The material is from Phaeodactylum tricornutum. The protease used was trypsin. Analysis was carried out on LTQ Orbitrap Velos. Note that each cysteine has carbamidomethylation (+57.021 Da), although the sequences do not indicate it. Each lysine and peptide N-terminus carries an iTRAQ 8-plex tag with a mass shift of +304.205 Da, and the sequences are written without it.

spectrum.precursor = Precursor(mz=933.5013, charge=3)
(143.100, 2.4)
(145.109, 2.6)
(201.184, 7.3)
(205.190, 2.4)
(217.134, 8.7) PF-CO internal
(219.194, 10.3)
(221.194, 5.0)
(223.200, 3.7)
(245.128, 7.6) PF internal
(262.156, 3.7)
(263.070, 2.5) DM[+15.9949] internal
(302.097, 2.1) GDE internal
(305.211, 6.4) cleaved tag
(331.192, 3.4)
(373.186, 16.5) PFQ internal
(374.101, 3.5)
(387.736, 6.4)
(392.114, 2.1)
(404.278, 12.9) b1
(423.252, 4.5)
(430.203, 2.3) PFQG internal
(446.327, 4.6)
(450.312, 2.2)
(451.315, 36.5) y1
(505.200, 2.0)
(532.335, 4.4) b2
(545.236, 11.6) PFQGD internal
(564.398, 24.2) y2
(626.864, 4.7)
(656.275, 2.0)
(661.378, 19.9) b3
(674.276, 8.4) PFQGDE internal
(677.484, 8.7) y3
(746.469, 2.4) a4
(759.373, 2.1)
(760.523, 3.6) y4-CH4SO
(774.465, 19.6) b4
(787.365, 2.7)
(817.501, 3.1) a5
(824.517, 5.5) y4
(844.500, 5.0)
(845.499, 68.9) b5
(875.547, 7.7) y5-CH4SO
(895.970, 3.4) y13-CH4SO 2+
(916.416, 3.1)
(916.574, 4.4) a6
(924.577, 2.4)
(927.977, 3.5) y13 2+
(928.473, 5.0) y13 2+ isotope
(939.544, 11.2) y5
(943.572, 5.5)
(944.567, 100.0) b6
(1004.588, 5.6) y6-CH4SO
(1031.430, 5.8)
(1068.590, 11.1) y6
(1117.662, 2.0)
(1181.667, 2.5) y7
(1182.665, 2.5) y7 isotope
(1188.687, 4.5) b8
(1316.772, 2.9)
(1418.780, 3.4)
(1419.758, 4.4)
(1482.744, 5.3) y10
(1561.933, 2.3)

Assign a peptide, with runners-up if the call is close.
VQELAVPFQGDELEDM[+15.9949]LLK (prob. 99%)

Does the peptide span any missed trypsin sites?
Missed sites: 0.

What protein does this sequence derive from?
T-complex protein 1 subunit eta (PHATRDRAFT_37131, B7G279), residues 134 to 152.

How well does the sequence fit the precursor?
theoretical_mz=933.5084; error=-7.6 ppm.